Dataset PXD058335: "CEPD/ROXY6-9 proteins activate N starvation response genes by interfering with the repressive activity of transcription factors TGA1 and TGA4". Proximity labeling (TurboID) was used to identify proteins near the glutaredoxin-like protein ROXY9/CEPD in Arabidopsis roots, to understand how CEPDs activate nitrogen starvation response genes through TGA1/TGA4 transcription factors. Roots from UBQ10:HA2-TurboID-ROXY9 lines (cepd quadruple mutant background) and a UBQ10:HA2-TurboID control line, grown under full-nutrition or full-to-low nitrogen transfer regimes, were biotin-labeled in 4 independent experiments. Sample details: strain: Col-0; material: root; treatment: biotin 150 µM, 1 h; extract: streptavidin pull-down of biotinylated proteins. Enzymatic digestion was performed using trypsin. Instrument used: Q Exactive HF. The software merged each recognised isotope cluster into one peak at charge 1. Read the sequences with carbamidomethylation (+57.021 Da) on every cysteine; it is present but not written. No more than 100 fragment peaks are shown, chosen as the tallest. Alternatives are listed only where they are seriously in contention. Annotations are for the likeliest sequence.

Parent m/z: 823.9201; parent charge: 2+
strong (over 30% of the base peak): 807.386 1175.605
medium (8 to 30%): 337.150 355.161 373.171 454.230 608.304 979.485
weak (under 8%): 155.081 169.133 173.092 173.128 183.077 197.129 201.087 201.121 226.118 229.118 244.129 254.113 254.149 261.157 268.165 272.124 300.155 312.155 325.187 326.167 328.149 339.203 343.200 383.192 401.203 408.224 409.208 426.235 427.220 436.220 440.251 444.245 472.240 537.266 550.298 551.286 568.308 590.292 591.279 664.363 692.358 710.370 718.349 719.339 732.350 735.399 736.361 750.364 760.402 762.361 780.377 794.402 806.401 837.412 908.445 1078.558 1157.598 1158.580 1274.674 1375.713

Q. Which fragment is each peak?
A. 261.16 = y2 +NK, 608.30 = y5 +PSY, 736.36 = y6 +Q, 837.41 = y7 +T, 908.45 = y8 +A, 979.49 = y9 +A, 1078.56 = y10 +V, 1175.61 = y11 +P, 1274.67 = y12 +V, 1375.71 = y13 +T, 201.09 = b2 +EA, 272.12 = b3 +A, 373.17 = b4 +T, 472.24 = b5 +V, 590.29 = y5-H2O, 591.28 = y5-NH3, 718.35 = y6-H2O, 719.34 = y6-NH3, 1157.60 = y11-H2O, 1158.58 = y11-NH3, 183.08 = b2-H2O, 254.11 = b3-H2O, 355.16 = b4-H2O, 454.23 = b5-H2O, 551.29 = b6-H2O, 173.09 = a2, 244.13 = a3, 444.25 = a5, 169.13 = internal-VP-CO, 173.13 = internal-TV-CO, 197.13 = internal-VP, 201.12 = internal-TV, 226.12 = internal-QP, 268.17 = internal-PVA, 339.20 = internal-PVAA, 343.20 = internal-AATV, 440.25 = internal-PVAAT, 568.31 = internal-PVAATQ

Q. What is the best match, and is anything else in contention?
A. EAATVPVAATQPSYNK (99%)

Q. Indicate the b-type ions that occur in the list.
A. b2, b3, b4 and b5.

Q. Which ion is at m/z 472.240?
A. m/z: 472.240 | Ion: b5 | Description: the first 5 residues (EAATV), charge 1+